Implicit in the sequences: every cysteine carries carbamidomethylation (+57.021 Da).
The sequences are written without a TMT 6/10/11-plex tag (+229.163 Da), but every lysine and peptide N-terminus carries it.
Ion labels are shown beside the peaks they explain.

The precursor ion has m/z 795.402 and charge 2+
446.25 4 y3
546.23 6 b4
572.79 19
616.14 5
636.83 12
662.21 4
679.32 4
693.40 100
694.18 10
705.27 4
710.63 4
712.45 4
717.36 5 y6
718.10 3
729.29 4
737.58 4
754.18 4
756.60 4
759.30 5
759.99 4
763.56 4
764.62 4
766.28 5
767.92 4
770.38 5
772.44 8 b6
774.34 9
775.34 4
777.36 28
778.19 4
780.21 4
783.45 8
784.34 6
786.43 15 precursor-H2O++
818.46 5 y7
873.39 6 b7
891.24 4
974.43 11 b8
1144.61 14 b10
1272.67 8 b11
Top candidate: GGSDPETTGIQIW
Chance of being right: 99%
Modified residues: only the fixed ones | Calculated mass: 1588.7936 Da | Explained intensity: 23% | Bond coverage: 6 of 12 | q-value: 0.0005 | Order not fixed by the main ion series: G1-D4, P5-E6, G9-I10, I12-W13

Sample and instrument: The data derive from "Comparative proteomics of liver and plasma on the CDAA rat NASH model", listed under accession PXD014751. The sample under study is from Rattus norvegicus. enzyme=trypsin. Measured on Orbitrap Fusion Lumos (CID). Fragment tolerance: 0.5 m/z.